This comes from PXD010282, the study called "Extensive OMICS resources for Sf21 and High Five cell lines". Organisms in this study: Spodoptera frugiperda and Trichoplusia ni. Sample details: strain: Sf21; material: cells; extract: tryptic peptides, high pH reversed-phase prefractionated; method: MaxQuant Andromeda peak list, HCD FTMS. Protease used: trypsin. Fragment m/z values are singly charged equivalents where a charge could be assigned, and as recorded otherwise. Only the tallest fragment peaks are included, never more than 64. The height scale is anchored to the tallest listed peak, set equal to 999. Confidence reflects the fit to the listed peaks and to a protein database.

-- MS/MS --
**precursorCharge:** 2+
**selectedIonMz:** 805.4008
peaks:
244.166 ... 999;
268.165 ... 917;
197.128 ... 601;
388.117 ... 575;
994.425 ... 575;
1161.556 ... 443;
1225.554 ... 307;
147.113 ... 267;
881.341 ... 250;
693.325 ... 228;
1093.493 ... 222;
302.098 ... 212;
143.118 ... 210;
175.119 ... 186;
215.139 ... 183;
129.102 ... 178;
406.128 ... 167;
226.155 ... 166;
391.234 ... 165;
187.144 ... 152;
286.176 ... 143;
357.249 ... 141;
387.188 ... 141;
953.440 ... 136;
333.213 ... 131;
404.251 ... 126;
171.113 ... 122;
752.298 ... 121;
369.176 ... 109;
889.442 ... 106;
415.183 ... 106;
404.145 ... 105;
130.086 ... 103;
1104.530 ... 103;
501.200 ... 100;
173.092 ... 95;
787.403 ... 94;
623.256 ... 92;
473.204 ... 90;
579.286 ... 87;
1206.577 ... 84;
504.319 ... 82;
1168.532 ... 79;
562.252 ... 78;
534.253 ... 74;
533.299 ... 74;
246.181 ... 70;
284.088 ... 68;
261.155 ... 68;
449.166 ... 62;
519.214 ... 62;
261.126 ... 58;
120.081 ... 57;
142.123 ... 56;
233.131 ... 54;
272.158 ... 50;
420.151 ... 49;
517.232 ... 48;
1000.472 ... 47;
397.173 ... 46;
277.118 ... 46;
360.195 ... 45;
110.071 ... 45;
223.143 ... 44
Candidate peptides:
1. LTAVGSQM[Oxidation]LC[Carbamidomethyl]EASVK (confidence 99%)
Mods: oxidation on M8 and carbamidomethylation on C10; Formula: C66H116N18O24S2; Monoisotopic mass: 1608.7851 Da; Error: +1.2 ppm; Explained intensity: 42%; Cleavages seen: 10 of 14; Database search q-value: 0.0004; Order not shown by the fragments: L1-T2, S6-Q7, M8-L9, C10-E11
Labelled peaks: 129.102 = y1-H2O | 130.086 = y1-NH3 | 147.113 = y1 | 187.144 = a2 | 197.128 = b2-H2O | 215.139 = b2 | 246.181 = y2 | 268.165 = b3-H2O | 272.158 = internal TAV | 286.176 = b3 | 333.213 = y3 | 387.188 = internal EASV | 404.251 = y4 | 420.151 = internal GSQM[Oxidation] | 693.325 = y6 | 889.442 = y8-CH4SO | 953.440 = y8 | 1104.530 = y10-CH4SO | 1161.556 = y11-CH4SO | 1168.532 = y10 | 1225.554 = y11